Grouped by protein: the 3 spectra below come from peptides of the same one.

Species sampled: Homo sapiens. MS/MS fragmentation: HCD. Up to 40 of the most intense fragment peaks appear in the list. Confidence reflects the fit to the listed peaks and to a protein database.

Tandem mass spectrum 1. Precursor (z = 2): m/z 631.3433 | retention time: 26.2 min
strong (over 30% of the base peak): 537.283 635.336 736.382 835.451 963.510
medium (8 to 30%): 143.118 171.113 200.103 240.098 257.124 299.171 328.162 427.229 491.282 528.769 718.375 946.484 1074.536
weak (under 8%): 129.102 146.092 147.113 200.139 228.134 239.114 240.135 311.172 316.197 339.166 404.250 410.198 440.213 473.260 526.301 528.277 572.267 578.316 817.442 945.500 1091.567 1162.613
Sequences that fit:
#1 VAQQVTGSSGTVK (prob. 99%)
Ion assignments: y_1-H2O+ at 129.102; a_2+ at 143.118; y_1+ at 147.113; b_2+ at 171.113; int AQ at 200.103; int QV-CO at 200.139; int QV at 228.134; int QQ at 257.124; b_3+ at 299.171; int AQQ at 328.162; y_4+ at 404.250; b_4+ at 427.229; y_5+ at 491.282; b_5+ at 526.301; y_11-H2O++ at 537.283; y_6+ at 578.316; y_7+ at 635.336; y_8-H2O+ at 718.375; y_8+ at 736.382; y_9-H2O+ at 817.442; y_9+ at 835.451; y_10-H2O+ at 945.500; y_10-NH3+ at 946.484; y_10+ at 963.510; y_11-NH3+ at 1074.536; y_11+ at 1091.567; y_12+ at 1162.613

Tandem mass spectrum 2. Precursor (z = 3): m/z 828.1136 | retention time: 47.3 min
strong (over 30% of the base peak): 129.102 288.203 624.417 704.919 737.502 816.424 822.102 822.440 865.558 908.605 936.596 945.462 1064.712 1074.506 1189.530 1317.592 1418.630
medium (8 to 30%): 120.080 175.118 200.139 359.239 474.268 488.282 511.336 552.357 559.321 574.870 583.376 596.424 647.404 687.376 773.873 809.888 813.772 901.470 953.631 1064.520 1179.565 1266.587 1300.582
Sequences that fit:
#1 RLLQLLQAKTQDEEEQAEALR (prob. 99%)
Ion assignments: y_1+ at 175.118; int AK at 200.139; y_2+ at 288.203; y_3+ at 359.239; y_4+ at 488.282; b_4+ at 511.336; y_5+ at 559.321; b_10-NH3++ at 574.870; b_10++ at 583.376; a_5+ at 596.424; b_5+ at 624.417; b_11++ at 647.404; y_6+ at 687.376; b_12++ at 704.919; b_6+ at 737.502; y_13++ at 773.873; y_7+ at 816.424; parent-H2O+++ at 822.102; parent-NH3+++ at 822.440; b_7+ at 865.558; a_8+ at 908.605; b_8+ at 936.596; y_8+ at 945.462; y_9+ at 1074.506; y_10+ at 1189.530; y_11-NH3+ at 1300.582; y_11+ at 1317.592; y_12+ at 1418.630

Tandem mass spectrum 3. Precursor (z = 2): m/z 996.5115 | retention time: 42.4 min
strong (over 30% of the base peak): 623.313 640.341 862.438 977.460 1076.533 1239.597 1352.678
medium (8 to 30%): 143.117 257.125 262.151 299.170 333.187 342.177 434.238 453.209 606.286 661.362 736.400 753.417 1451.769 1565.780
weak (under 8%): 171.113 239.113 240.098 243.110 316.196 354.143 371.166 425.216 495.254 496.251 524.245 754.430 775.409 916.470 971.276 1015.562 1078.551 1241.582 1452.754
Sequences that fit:
#1 GLQQNVLYVDSNGGLTASR (prob. 99%)
Ion assignments: a_2+ at 143.117; b_2+ at 171.113; int QN at 243.110; int QQ at 257.125; y_2+ at 262.151; b_3+ at 299.170; y_3+ at 333.187; int QNV at 342.177; int QQN at 371.166; y_4+ at 434.238; b_5-NH3+ at 524.245; b_6-NH3+ at 623.313; b_6+ at 640.341; y_7+ at 661.362; b_7-NH3+ at 736.400; b_7+ at 753.417; y_8+ at 775.409; y_9+ at 862.438; y_10+ at 977.460; b_9+ at 1015.562; y_11+ at 1076.533; y_12+ at 1239.597; y_13+ at 1352.678; y_14+ at 1451.769; y_15+ at 1565.780

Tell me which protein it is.
DNA repair protein RAD51 homolog 4 (RAD51D, O75771).

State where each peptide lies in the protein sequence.
GLQQNVLYVDSNGGLTASR (127-145), RLLQLLQAKTQDEEEQAEALR (145-165), VAQQVTGSSGTVK (189-201).

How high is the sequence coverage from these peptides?
16% (52 of 328 residues).